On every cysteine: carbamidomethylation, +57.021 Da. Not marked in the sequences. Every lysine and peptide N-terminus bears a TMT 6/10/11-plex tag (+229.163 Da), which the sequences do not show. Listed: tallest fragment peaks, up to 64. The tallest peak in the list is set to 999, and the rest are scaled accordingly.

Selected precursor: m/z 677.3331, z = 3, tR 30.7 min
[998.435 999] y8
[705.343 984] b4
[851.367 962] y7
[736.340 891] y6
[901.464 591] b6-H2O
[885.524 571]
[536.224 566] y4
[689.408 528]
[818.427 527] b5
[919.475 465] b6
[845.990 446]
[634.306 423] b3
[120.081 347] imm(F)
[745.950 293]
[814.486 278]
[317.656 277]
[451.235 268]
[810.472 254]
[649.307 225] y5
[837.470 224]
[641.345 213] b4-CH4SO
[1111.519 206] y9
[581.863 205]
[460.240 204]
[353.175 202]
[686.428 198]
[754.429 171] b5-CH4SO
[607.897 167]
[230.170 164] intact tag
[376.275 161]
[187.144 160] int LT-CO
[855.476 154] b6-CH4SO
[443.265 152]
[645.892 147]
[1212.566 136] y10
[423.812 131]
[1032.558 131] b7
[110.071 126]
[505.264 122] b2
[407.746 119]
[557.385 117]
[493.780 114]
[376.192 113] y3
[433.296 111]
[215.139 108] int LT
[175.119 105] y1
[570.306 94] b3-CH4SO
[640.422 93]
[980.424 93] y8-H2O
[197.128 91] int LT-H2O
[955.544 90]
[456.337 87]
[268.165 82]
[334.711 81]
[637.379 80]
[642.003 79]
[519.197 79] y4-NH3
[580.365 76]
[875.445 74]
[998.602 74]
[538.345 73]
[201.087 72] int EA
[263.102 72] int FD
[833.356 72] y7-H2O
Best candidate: M(ox)QEALTLFDSICNSR
Confidence: almost certain, 99%
Other possibilities: -
Modified residues: oxidation on M1; Theoretical neutral mass: 2028.9812 Da; Precursor error: -1.8 ppm; Intensity explained: 60%; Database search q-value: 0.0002; From protein: Uncharacterized protein (CTHT_0022920, G0S4I2); Precursor neutral mass: 2028.977 Da

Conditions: The sample was prepared from Thermochaetoides thermophila. The sample: strain: CGMCC 3.17990; material: mycelium; medium: CCM medium; time: 3 days growth; temperature: 30, 50 and 55 °C mixed in one TMT set; fraction: 9. Proteins were digested with trypsin. Mass spectrometer: Q Exactive Plus. Fragmentation method: HCD.